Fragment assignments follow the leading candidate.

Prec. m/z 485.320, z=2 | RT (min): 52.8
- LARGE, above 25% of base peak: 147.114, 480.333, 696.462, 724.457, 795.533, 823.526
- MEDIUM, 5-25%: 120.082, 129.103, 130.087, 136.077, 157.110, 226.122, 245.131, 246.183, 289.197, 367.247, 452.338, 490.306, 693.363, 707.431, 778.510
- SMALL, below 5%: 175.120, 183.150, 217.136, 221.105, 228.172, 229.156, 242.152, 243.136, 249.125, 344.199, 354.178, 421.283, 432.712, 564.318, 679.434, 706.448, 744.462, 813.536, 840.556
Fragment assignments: 147.114 is y1, 246.183 is y2, 490.306 is y4, 813.536 is y7, 367.247 is b3, 480.333 is b4, 289.197 is b5 2+, 724.457 is b6, 823.526 is b7, 129.103 is y1-H2O, 130.087 is y1-NH3, 228.172 is y2-H2O, 229.156 is y2-NH3, 706.448 is b6-H2O, 707.431 is b6-NH3, 452.338 is a4, 696.462 is a6, 795.533 is a7, 217.136 is PF-CO internal, 245.131 is PF internal, 344.199 is PFV internal, 421.283 is PIIP internal, 120.082 is immonium F
Leading candidate: RPIIPFVK [0.99]
Mods: none; Bonds covered: 6 of 7; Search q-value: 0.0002; Neutral mass: 968.625 Da; Residues whose order the peaks leave open: P2-I3

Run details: Digestion: trypsin. Instrument = Orbitrap Fusion Lumos; fragmentation = HCD.